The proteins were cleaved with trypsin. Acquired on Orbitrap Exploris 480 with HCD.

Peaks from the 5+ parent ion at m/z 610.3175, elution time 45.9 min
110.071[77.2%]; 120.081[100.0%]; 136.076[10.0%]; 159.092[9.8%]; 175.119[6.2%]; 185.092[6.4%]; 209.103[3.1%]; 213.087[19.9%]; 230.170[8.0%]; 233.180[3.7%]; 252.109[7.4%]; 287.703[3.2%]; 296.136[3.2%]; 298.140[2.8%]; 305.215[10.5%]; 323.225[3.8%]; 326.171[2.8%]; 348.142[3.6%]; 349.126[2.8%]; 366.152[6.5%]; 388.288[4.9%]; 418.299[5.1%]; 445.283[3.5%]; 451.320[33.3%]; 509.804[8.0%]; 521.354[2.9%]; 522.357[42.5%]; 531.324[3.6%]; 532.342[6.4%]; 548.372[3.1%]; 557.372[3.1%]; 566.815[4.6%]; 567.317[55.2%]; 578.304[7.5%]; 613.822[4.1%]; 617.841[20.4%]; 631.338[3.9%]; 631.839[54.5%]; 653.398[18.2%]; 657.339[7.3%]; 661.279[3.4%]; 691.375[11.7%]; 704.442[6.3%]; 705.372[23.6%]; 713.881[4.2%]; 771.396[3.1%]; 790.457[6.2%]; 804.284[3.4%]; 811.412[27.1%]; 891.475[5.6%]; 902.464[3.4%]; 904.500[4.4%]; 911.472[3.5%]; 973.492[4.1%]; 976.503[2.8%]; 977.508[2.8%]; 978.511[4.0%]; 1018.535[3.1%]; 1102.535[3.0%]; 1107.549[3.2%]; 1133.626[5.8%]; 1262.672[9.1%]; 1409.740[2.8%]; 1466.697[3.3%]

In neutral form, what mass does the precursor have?
Evaluating 5 × (m/z − 1.00728) gives 3046.551 Da.

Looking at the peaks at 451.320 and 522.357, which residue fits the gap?
A difference of 71.037 is observed; it matches alanine (A), residue mass 71.037.

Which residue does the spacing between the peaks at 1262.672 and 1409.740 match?
For a gap of 147.068, the match is phenylalanine (F), with residue mass 147.068.

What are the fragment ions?
110.071  imm(H)
120.081  imm(F)
185.092  int(PD-CO)
209.103  int(AH)
213.087  int(PD)
252.109  int(HN)
287.703  b2 2+
296.136  int(SAH)
298.140  int(PAE)
305.215  tag ion
326.171  int(PDL)
366.152  int(HNN)
418.299  b1
445.283  b5 2+
451.320  y1
509.804  b6 2+
522.357  y2
557.372  b2-NH3
567.317  b7 2+
578.304  y7 2+
613.822  y8 2+
631.839  b8 2+
653.398  y3
657.339  y9 2+
704.442  b3-NH3
705.372  b9 2+
713.881  y10 2+
771.396  y11 2+
790.457  y4
811.412  b11 2+
902.464  b13-H2O 2+
904.500  y5
911.472  b13 2+
1018.535  y6
1133.626  b7
1262.672  b8
1409.740  b9

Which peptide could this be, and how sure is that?
[TMTpro]-LRFPAEDEFPDLSAHNNHMAK[TMTpro] [99%]

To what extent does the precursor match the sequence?
Calc. m/z 610.3189, error -2.3 ppm.